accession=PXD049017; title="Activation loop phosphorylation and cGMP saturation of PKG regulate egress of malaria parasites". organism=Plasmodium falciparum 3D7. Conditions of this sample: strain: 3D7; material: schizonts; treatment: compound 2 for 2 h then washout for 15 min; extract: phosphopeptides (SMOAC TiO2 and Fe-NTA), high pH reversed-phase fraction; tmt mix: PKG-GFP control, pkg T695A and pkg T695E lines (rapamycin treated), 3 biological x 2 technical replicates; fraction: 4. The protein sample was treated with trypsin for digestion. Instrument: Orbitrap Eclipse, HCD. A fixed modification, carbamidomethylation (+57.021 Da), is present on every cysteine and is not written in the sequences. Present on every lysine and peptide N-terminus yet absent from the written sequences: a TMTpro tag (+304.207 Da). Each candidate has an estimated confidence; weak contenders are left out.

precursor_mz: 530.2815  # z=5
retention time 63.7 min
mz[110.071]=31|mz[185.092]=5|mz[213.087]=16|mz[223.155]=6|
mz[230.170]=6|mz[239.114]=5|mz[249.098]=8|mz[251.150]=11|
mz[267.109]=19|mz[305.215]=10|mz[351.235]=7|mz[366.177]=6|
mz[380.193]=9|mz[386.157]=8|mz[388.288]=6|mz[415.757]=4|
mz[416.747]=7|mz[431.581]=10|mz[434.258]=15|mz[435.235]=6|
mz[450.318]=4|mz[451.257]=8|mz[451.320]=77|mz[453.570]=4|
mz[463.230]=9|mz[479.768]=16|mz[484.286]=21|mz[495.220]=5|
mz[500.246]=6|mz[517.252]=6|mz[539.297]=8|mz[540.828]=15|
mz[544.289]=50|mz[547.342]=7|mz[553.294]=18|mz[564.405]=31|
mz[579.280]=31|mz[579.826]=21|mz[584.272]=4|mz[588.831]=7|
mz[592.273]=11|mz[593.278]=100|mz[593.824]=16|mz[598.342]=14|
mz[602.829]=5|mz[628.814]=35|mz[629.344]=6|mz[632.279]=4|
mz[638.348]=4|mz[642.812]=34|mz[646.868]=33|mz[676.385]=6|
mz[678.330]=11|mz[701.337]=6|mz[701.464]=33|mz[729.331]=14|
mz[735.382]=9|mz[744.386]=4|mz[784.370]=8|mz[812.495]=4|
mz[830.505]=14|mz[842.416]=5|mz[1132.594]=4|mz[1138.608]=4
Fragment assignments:
110.071,imm(H)
185.092,internal-PD-CO
213.087,internal-PD
223.155,internal-IH-CO
239.114,internal-HE-CO
249.098,internal-HE-H2O
251.150,internal-IH
267.109,internal-HE
305.215,whole tag
351.235,y3++
366.177,internal-DIH
380.193,internal-IHE
415.757,y4++
416.747,b4++
431.581,y8+++
434.258,b1
451.257,b5-H3PO4++
451.320,y1
463.230,internal-PDIH
479.768,b6-H3PO4++
484.286,y5++
495.220,internal-DIHE
500.246,b5++
517.252,internal-IHEH
540.828,y6++
544.289,b7-H3PO4++
547.342,b2
564.405,y2
584.272,b7-H2O++
592.273,internal-PDIHE
593.278,b7++
593.824,b8-H3PO4++
598.342,y7++
629.344,b9-H3PO4++
642.812,b8++
646.868,y8++
676.385,b3
678.330,b9++
701.464,y3
729.331,internal-PDIHEH
735.382,b11-H3PO4++
784.370,b11++
812.495,y4-H2O
830.505,y4
Peptide call: ELERS[Phospho]GEVAPDIHEHIK [very high, 99%]
Chemical formula: C100[13C]14H186N27[15N]4O38P
Theoretical neutral mass: 2646.3664 Da
Precursor mass error: +1.8 ppm
Matched intensity: 79%
Bond coverage: 15 of 16
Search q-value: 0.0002
From protein: Survival motor neuron-like protein (PF3D7_0323500, O97304)
Protein's organism: Plasmodium falciparum
Neutral mass: 2646.371 Da
Residues the ladder does not order: G6-E7